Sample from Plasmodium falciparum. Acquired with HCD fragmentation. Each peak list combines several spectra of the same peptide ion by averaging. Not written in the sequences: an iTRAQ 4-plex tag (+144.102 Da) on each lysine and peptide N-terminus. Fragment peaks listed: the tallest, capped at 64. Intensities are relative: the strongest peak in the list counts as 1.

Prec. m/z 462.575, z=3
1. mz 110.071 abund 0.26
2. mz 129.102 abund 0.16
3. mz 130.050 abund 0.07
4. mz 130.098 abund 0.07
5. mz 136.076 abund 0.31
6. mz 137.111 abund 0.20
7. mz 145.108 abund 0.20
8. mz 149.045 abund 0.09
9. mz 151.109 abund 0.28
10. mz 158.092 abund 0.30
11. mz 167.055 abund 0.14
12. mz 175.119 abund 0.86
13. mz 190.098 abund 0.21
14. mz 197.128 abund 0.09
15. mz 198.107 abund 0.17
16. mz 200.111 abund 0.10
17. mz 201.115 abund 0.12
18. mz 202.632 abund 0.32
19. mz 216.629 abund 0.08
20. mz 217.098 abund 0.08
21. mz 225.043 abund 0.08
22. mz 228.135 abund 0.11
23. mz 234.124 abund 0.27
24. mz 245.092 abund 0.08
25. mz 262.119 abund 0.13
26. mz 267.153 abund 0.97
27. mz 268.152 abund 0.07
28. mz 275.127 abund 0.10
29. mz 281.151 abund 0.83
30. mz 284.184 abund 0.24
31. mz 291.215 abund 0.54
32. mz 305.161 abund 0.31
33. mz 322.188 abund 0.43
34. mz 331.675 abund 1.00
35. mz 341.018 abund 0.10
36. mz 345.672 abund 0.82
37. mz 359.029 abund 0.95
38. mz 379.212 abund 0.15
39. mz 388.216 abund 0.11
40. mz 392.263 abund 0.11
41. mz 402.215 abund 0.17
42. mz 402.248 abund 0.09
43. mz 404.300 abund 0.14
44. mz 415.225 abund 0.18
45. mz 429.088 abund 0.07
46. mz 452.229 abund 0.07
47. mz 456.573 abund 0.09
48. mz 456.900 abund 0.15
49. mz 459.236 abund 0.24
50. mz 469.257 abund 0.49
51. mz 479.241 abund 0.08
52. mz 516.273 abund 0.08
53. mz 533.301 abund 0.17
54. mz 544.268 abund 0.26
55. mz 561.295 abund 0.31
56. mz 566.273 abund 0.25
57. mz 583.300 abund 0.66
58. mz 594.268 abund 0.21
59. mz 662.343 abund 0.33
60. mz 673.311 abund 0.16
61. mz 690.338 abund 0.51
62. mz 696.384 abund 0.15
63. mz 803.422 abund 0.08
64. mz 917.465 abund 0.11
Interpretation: RMEELNFFR
Estimated confidence: firm
Molecular formula: C59[13C]3H96N17[15N]O16S
Theoretical neutral mass: 1384.7043 Da
Intensity explained: 54%
Fragment annotation:
whole tag: 145.108
b1^2: 151.109
y1-NH3: 158.092
y1: 175.119
b2^2: 216.629
int LN: 228.135
int NF-CO: 234.124
int NF: 262.119
b3^2: 281.151
y2-NH3: 305.161
y2: 322.188
b4^2: 345.672
b5^2: 402.215
b2-NH3: 415.225
y3-NH3: 452.229
p-H2O^3: 456.573
p-NH3^3: 456.900
b6^2: 459.236
y3: 469.257
a3: 533.301
b3-NH3: 544.268
b3: 561.295
y4-NH3: 566.273
y4: 583.300
a4: 662.343
b4-NH3: 673.311
b4: 690.338
y5: 696.384
b5: 803.422
b6: 917.465